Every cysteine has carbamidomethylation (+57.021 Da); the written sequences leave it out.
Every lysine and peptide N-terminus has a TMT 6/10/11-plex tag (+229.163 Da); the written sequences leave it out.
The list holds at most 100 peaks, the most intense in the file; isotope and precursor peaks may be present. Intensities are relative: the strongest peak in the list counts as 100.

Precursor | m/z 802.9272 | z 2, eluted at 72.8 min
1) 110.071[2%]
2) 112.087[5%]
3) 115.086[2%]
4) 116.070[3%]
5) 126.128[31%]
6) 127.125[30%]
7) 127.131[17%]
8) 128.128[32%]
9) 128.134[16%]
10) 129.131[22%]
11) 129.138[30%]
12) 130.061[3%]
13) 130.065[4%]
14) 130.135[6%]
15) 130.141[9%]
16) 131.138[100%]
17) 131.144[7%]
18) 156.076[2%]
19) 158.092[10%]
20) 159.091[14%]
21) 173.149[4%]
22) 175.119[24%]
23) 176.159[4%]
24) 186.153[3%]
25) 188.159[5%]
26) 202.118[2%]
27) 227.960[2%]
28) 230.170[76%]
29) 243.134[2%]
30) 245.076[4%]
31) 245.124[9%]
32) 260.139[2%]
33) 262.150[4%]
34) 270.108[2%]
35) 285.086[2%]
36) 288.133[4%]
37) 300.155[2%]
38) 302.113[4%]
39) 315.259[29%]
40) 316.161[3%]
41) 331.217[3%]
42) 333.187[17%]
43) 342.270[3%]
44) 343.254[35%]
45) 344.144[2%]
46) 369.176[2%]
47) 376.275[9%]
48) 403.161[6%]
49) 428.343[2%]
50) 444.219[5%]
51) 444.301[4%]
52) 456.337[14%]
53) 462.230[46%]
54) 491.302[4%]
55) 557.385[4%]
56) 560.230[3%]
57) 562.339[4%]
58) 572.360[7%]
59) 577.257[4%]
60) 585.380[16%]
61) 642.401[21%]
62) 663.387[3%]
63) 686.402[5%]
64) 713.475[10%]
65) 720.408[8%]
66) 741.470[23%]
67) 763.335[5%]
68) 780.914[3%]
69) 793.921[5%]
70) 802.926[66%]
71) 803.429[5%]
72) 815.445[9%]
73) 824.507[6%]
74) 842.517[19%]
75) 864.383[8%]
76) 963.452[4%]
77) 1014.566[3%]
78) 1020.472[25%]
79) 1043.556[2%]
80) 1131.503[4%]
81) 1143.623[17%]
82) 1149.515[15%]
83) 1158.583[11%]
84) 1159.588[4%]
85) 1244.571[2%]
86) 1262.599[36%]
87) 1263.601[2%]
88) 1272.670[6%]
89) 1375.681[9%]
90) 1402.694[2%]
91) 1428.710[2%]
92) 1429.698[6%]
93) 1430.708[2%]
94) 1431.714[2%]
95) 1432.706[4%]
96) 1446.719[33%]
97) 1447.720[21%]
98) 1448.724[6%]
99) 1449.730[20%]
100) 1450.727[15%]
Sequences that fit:
* ILEGVTWDEASR	high, 99%
Modifications: only the fixed ones
Molecular formula: C68[13C]4H114N17[15N]O23
Calculated monoisotopic mass: 1603.8409 Da
Precursor mass error: -0.6 ppm
Intensity explained: 79%
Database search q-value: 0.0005
Precursor neutral mass: 1603.840 Da
Specificity: one end was not made by the enzyme
Ions assigned:
112.087: R-NH3 immonium
126.128: reporter ion
127.125: reporter ion
127.131: reporter ion
128.128: reporter ion
128.134: reporter ion
129.131: reporter ion
129.138: reporter ion
130.135: reporter ion
130.141: reporter ion
131.138: reporter ion
131.144: reporter ion
158.092: y1-NH3
159.091: W immonium
175.119: y1
230.170: whole tag
243.134: int(LE)
245.076: int(DE)
245.124: y2-NH3
260.139: int(TW-CO)
262.150: y2
288.133: int(TW)
300.155: int(LEG)
302.113: int(WD)
315.259: a1
316.161: y3-NH3
333.187: y3
343.254: b1
403.161: int(TWD)
428.343: a2
444.219: y4-H2O
456.337: b2
462.230: y4
557.385: a3
560.230: y5-NH3
577.257: y5
585.380: b3
642.401: b4
713.475: a5
741.470: b5
763.335: y6
793.921: prec-H2O++
802.926: prec++
803.429: prec++ iso1
824.507: b6-H2O
842.517: b6
864.383: y7
963.452: y8
1020.472: y9
1131.503: y10-H2O
1143.623: b8
1149.515: y10
1262.599: y11
1263.601: y11 iso1
1272.670: b9

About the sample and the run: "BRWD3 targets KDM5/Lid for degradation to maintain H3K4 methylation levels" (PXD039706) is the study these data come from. Organism(s): Drosophila melanogaster. Conditions of this sample: material: embryos; time: 18-24 h after egg laying; extract: anti-HA immunoprecipitation; mixed conditions: BRWD3-HA IP and Oregon-R control IP, 3 replicates each. Proteolysis was carried out with trypsin. The peptide ions were fragmented by HCD; the mass spectrometer was Orbitrap Fusion.